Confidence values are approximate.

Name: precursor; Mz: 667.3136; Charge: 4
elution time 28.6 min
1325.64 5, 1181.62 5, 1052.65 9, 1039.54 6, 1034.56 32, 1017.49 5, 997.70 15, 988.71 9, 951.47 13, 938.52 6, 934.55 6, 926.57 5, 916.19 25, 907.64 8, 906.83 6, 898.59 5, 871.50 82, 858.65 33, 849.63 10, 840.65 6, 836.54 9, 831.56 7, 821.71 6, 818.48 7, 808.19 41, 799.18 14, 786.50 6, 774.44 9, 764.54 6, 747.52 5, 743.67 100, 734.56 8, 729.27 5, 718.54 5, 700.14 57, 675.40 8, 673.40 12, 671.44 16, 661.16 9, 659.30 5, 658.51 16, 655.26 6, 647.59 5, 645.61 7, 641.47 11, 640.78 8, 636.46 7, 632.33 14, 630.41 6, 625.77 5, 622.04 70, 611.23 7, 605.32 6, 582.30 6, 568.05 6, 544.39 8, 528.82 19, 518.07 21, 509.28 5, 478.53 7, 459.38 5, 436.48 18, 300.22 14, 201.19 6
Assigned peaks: 528.82 (y9^2) | 622.04 (y10^2 +W) | 671.44 (y11^2 +V) | 700.14 (y12^2 +G) | 743.67 (y13^2 +S) | 808.19 (y14^2 +E) | 858.65 (y15^2 +T) | 916.19 (y16^2 +D) | 997.70 (y17^2 +Y) | 544.39 (b5) | 673.40 (b6 +E) | 836.54 (b7 +Y) | 951.47 (b8 +D) | 1052.65 (b9 +T) | 1181.62 (b10 +E) | 1325.64 (b12 +SG) | 774.44 (y7-H2O) | 1039.54 (y9-NH3) | 734.56 (y13-H2O^2) | 799.18 (y14-H2O^2) | 849.63 (y15-H2O^2) | 988.71 (y17-H2O^2) | 300.22 (b3-NH3) | 818.48 (b7-H2O) | 934.55 (b8-NH3) | 1034.56 (b9-H2O)
Candidate: TKSNIEYDTESGVWTYGDRTSTR
How sure: 0.99
Modifications: none; Precursor error: -0.1 ppm; Backbone bonds with an ion: 10 of 22; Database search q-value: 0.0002; Stretches of unproven order: T1-I5, T15-R23

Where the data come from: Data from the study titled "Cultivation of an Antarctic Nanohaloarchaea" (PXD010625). The sample: run type: fraction series; organism: Candidatus Nanohaloarchaeum antarcticus with Halorubrum lacusprofundi (enrichment co-culture); material: cells (whole cell protein extract); extract: SDS-PAGE gel slice, in-gel trypsin digest; fraction: gel slice 52-95 kDa. Enzymatic digestion was performed using trypsin. MS instrument: Orbitrap Fusion Lumos. Low-resolution MS/MS; allow 0.5 m/z on fragment masses.